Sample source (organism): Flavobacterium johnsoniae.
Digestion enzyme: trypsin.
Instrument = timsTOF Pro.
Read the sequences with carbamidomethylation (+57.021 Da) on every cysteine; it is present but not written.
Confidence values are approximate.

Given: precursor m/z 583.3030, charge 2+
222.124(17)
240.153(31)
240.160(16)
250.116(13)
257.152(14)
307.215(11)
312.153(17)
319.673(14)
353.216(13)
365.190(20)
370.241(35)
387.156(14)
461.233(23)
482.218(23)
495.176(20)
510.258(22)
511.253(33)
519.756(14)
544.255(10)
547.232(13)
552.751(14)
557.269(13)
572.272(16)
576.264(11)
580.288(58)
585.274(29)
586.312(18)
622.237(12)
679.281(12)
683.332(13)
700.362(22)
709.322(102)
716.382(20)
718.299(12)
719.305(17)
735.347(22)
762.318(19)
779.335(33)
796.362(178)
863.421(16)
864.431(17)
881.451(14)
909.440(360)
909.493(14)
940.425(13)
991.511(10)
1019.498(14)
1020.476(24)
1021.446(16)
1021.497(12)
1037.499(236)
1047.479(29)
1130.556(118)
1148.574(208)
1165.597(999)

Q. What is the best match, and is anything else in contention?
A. {"KQLSENYQR": 0.99}

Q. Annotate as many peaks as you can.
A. b3-NH3 353.216 | b3 370.241 | y8-H2O^2 510.258 | y4 580.288 | b5 586.312 | b6-NH3 683.332 | b6 700.362 | y5 709.322 | y6-NH3 779.335 | y6 796.362 | b7 863.421 | b7 iso1 864.431 | y7 909.440 | y8-H2O 1019.498 | y8-NH3 1020.476 | y8 1037.499 | parent 1165.597

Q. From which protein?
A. Cobalt-zinc-cadmium resistance protein CzcA (SAMN05444388_1253, A0A1M6Y2J2), residues 1369 to 1377.

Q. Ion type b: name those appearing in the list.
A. b3, b5, b6 and b7.

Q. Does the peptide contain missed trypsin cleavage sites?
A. The count is 1, after K1.